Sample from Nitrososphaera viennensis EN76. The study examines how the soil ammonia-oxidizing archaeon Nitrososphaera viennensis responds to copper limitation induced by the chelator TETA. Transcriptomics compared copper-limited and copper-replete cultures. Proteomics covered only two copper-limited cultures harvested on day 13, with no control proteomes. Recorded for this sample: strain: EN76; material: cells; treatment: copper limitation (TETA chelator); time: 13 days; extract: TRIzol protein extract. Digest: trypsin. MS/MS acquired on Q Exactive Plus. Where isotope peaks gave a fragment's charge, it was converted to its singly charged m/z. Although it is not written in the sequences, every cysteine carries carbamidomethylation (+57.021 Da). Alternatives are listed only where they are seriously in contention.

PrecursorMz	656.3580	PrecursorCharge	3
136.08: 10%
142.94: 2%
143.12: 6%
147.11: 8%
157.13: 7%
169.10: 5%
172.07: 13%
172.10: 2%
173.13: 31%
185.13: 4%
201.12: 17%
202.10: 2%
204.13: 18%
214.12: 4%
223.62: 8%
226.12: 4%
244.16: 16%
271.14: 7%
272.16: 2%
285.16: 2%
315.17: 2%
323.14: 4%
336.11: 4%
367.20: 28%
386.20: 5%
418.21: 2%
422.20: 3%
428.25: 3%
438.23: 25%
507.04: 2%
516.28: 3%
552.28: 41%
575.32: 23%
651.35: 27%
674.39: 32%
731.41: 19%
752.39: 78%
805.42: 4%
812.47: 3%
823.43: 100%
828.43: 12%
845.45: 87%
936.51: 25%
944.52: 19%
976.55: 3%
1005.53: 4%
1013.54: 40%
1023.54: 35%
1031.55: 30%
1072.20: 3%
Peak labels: y1 147.11 | y2 204.13 | y3 367.20 | y4 438.23 | y5 552.28 | y6 651.35 | y7 752.39 | y8 823.43 | y9 936.51 | y10 1023.54 | b4 428.25 | b5 575.32 | b6 674.39 | b7 731.41 | b8 845.45 | b9 944.52 | b10 1031.55 | b10(2+) 516.28 | y8-H2O 805.42 | y10-H2O 1005.53 | b8-NH3 828.43 | b10-H2O 1013.54 | internal-LA-CO 157.13 | internal-GN 172.07 | internal-SL-CO 173.13 | internal-LA 185.13 | internal-SL 201.12 | internal-NV 214.12 | internal-VGN 271.14 | internal-SLA 272.16 | internal-VNA 285.16 | internal-TVN 315.17 | internal-ATVN 386.20 | internal-FVGN 418.21 | Imm-Y 136.08
Ranking:
1) KAVEFVGNVSLATVNAYGK [0.99]
Modified residues: none
Error: -0.1 ppm
Protein: Uncharacterized protein (NVIE_004270, A0A060HN22)